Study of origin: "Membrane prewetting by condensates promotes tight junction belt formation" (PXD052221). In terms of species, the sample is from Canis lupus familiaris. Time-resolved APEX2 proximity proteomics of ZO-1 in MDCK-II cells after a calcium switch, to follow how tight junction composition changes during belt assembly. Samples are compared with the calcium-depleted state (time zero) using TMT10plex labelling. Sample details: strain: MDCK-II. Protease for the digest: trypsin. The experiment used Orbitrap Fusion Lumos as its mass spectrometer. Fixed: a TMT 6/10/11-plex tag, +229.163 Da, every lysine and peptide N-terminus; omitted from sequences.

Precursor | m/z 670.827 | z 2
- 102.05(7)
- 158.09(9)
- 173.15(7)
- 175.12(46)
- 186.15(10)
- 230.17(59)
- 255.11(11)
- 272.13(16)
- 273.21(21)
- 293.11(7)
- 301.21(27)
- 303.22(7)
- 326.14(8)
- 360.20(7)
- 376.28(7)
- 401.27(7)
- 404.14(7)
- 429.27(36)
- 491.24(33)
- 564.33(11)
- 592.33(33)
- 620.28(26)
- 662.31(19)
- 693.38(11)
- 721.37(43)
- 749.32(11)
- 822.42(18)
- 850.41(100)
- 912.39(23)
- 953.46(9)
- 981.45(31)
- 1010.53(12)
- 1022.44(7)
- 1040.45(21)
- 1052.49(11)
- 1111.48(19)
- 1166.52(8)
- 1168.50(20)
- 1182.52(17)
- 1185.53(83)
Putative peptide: AQYEEMANR
Estimated confidence: 99%
Next best: none
Calculated monoisotopic mass: 1339.6393 Da
Intensity explained: 75%
Protein's organism: Canis lupus
Neutral mass: 1339.639 Da
Order taken from the database: none
Explained peaks:
102.05 → imm(E)
158.09 → y1-NH3
175.12 → y1
230.17 → intact tag
272.13 → y2-NH3
273.21 → a1
293.11 → internal-YE
301.21 → b1
360.20 → y3
401.27 → a2
429.27 → b2
491.24 → y4
564.33 → a3
592.33 → b3
620.28 → y5
662.31 → precursor-NH3++
693.38 → a4
721.37 → b4
749.32 → y6
822.42 → a5
850.41 → b5
912.39 → y7
953.46 → a6
981.45 → b6
1022.44 → y8-H2O
1040.45 → y8
1052.49 → b7